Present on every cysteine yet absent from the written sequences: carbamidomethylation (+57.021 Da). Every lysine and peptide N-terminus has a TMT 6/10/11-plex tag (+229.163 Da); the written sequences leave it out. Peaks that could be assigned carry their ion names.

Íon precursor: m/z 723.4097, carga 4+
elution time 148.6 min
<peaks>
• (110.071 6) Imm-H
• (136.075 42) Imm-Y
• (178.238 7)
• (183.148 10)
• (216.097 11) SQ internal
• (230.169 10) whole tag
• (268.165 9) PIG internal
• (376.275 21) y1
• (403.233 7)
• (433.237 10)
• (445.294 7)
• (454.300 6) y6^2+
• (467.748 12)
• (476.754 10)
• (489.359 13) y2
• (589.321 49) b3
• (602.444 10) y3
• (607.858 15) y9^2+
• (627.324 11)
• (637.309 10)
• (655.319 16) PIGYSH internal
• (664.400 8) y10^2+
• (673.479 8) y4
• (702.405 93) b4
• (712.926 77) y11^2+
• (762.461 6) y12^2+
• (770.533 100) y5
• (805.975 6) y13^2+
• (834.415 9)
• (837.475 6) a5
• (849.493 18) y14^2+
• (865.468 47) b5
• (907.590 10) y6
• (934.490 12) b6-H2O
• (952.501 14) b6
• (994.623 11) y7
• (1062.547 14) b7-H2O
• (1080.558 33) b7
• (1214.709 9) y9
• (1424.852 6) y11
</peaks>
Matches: {"MLDLYSQISSVPIGYSHPALLK": 0.99}
Mods: only the fixed ones
Calculated mass: 2889.6080 Da
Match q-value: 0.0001
From protein: 4-aminobutyrate aminotransferase, mitochondrial (ABAT, A0ABI7WPM3)
Location: 93-114
Organism: Felis catus
Observed mass: 2889.610 Da

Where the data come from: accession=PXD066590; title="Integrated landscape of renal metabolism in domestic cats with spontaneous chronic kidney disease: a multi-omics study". The sample derives from Felis catus. Experimental condition: material: kidney medulla. Protease for the digest: trypsin. Source instrument: Orbitrap Fusion Lumos.